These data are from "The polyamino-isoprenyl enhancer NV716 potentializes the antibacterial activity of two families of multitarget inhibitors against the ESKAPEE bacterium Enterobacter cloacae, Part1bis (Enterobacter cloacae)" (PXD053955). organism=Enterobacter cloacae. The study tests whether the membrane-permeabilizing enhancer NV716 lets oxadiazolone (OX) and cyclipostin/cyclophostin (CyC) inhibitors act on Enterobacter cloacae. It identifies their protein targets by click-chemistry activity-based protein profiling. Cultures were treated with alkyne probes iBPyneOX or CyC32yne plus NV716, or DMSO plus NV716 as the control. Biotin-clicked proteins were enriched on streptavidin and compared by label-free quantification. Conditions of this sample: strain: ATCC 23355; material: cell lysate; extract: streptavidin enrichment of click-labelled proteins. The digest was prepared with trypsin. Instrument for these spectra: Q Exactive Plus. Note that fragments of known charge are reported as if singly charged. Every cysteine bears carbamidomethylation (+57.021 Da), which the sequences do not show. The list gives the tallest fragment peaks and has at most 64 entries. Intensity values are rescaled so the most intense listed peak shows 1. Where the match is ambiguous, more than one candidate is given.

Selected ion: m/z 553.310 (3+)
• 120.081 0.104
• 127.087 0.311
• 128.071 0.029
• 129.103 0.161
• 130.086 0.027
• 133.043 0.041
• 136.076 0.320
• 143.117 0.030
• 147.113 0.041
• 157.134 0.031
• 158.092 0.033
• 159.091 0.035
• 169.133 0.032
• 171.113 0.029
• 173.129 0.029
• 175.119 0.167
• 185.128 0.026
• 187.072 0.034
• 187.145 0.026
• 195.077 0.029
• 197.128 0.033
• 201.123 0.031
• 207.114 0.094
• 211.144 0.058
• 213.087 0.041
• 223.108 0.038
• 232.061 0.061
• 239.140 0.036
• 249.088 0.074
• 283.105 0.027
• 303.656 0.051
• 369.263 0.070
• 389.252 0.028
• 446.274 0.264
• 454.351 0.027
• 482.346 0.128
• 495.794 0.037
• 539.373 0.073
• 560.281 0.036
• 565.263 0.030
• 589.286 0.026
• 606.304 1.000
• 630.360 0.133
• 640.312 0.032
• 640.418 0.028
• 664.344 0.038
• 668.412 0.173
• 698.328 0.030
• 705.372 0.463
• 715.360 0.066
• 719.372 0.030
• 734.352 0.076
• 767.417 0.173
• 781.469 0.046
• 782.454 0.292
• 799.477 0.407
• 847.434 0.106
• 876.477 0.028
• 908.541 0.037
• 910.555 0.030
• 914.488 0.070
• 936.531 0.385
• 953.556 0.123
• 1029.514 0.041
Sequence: RVLLGENK(carb)VCGLTR
Confidence in the match: 90%
Chemical formula: C69H124N24O21S
Monoisotopic mass: 1656.9094 Da
Share of listed intensity explained: 53%
Bond coverage: 10 of 13
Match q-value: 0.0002
Observed mass: 1656.908 Da
Stretches of unproven order: R1-L3, L12-T13
Interpreted peaks: 133.043 (immonium C(cam)), 143.117 (int(LG-CO)), 158.092 (y1-NH3), 171.113 (int(LG)), 175.119 (y1), 187.072 (int(GE)), 303.656 (y5 2+), 369.263 (b3), 389.252 (y3), 446.274 (y4), 454.351 (a4), 482.346 (b4), 539.373 (b5), 560.281 (y9 2+), 606.304 (y5), 640.418 (a6), 668.412 (b6), 705.372 (y6), 782.454 (b7), 876.477 (y7), 936.531 (b8-NH3), 953.556 (b8)